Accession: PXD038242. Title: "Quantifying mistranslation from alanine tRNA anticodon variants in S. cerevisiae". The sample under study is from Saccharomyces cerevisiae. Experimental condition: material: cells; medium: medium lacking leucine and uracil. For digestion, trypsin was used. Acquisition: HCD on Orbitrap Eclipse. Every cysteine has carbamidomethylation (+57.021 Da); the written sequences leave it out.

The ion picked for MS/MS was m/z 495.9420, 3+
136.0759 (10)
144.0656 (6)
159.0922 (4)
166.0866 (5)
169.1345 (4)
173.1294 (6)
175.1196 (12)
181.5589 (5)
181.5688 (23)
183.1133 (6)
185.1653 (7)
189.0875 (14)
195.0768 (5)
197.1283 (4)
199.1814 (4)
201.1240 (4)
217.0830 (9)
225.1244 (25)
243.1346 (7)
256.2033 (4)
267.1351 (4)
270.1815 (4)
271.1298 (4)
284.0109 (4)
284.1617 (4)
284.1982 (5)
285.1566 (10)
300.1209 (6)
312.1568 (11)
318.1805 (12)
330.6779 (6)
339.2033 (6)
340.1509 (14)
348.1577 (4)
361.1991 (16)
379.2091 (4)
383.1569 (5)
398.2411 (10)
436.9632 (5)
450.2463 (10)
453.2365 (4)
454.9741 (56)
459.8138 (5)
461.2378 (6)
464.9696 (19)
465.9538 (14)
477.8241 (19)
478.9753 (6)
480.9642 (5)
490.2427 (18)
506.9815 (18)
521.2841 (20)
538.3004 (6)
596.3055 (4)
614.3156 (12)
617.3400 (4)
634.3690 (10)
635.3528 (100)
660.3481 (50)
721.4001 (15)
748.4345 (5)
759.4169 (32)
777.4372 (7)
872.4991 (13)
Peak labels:
- y1 +R, 175.12
- y2 +W, 361.20
- y3 +E, 490.24
- y4 +K[Acetyl], 660.35
- y4(2+), 330.68
- y5 +V, 759.42
- y6 +L, 872.50
- b2 +DT, 217.08
- b5 +LNK[Acetyl], 614.32
- b3-18, 312.16
- b5-18, 596.31
- a2, 189.09
- internal-LNK[Acetyl], 398.24
- Imm-W, 159.09
Putative peptide: DTLNK[Acetyl]LVK[Acetyl]EWR
Confidence: 0.90
Modified residues: acetylation on K5 and acetylation on K8; Monoisotopic mass: 1484.7987 Da; Mass error: +3.7 ppm; Matched intensity: 28%; Bonds covered: 7 of 10; Source protein: Protein-lysine N-methyltransferase EFM1 (EFM1, P38732); Taxon: Saccharomyces cerevisiae; Order not shown by the fragments: D1-T2, L3-K5